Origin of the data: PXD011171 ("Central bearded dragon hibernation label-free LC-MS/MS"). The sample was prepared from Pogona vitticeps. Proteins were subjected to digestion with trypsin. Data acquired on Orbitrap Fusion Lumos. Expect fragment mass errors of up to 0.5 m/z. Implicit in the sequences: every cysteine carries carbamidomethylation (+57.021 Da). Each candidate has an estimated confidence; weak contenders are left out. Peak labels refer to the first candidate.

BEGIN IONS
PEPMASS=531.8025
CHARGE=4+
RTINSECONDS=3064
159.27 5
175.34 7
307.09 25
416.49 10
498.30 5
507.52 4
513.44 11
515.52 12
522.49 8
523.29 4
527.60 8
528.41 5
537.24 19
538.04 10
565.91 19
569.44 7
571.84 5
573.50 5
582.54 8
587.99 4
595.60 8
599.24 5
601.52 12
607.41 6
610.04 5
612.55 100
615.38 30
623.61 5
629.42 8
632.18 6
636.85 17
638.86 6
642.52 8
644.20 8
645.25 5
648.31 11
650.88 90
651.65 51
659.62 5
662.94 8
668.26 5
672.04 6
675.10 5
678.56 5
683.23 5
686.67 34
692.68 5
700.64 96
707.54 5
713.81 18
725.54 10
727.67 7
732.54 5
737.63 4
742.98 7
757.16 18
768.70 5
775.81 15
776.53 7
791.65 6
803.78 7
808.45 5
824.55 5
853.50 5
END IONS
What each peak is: 416.49 -> y3 | 612.55 -> y5 | 307.09 -> y5++ | 725.54 -> y6 | 824.55 -> y7 | 537.24 -> b10++ | 565.91 -> b11++ | 615.38 -> b12++ | 700.64 -> b14++ | 757.16 -> b15++ | 515.52 -> y4 or b4 | 650.88 -> b13++ or b19+++
Call: TTRREGVSADGVAVIPVLQR
ID confidence: 99%
Close rivals: -
Theoretical neutral mass: 2123.1811 Da; Intensity explained: 50%; Cleavages seen: 7 of 19; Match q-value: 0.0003; Measured neutral mass: 2123.181 Da; Order not shown by the fragments: T1-D10, P16-V17, L18-R20